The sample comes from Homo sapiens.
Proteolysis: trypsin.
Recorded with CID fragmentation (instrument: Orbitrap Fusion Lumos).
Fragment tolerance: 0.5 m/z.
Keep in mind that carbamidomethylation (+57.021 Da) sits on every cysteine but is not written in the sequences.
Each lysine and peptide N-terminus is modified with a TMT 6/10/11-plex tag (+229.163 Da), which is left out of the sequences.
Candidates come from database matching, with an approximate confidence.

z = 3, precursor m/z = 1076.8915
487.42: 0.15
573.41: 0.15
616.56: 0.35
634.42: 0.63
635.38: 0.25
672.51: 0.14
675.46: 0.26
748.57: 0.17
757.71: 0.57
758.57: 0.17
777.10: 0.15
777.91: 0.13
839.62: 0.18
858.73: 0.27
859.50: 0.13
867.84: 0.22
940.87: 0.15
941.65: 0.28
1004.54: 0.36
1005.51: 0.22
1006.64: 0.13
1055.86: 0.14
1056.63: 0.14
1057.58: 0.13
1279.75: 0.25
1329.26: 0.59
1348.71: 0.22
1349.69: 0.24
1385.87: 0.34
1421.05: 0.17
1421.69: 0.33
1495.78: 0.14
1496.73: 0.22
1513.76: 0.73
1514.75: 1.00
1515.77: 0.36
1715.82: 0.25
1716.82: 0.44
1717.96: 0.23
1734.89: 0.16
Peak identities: [(573.41, "y5"), (672.51, "y6 +V"), (1056.63, "y10"), (1513.76, "y14"), (757.71, "y14++"), (867.84, "y16++ +GY"), (940.87, "y17++ +F"), (487.42, "b3 +SVA"), (634.42, "b4 +F"), (1004.54, "b7 +PCI"), (1348.71, "b11"), (1495.78, "b12 +F"), (777.10, "b13++ +G"), (1715.82, "b14 +Y"), (1421.05, "b25++"), (1496.73, "y14-NH3"), (1716.82, "y16-NH3"), (748.57, "y14-H2O++ or b12++"), (858.73, "b14++ or y16-H2O++"), (635.38, "b4 iso1"), (1005.51, "b7 iso1"), (1717.96, "y16-NH3 iso1")]
Best match: SVAFPCISTGVFGYPCEAAAEIVLATLR
Estimated confidence: 90%
PTMs: only the fixed ones | Formula: C143[13C]4H231N34[15N]O42S2 | Precursor error: -1.1 ppm | Protein: ADP-ribose glycohydrolase MACROD1 (MACROD1, Q9BQ69)